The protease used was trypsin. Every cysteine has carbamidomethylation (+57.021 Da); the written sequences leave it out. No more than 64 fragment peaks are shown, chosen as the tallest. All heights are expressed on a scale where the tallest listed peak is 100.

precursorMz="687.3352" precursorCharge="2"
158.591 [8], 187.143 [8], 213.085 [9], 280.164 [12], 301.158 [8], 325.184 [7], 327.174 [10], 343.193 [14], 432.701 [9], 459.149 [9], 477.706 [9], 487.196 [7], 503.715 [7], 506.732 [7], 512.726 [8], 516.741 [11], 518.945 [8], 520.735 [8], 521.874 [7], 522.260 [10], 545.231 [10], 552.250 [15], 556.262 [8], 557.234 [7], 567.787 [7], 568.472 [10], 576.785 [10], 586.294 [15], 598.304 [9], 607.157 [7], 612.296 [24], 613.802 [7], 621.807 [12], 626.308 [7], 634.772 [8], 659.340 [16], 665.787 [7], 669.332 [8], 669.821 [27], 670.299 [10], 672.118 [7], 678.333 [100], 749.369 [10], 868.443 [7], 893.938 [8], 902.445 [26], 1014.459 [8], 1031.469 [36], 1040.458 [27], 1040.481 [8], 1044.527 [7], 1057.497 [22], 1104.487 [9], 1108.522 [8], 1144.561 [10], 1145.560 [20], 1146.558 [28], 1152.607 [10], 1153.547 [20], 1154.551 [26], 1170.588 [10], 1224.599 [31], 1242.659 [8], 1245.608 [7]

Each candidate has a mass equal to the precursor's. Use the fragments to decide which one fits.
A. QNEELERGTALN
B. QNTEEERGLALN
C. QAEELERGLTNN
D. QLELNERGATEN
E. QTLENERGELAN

Choice E (QTLENERGELAN). How many b and y ions match? 2 for A, 2 for B, 1 for C, 1 for D and 9 for E.

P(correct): 0.99
Peak labels: {"213.085": "b2-NH3", "325.184": "b3-H2O", "343.193": "b3", "520.735": "b9-NH3^2", "576.785": "b10-H2O^2", "586.294": "b5", "612.296": "b11-H2O^2", "659.340": "y6", "678.333": "parent-H2O^2", "902.445": "y8", "1014.459": "y9-NH3", "1031.469": "y9", "1040.458": "b9-NH3", "1057.497": "b9", "1144.561": "y10", "1153.547": "b10-NH3", "1154.551": "b10-NH3 M+1", "1170.588": "b10", "1224.599": "b11-NH3", "1245.608": "y11"}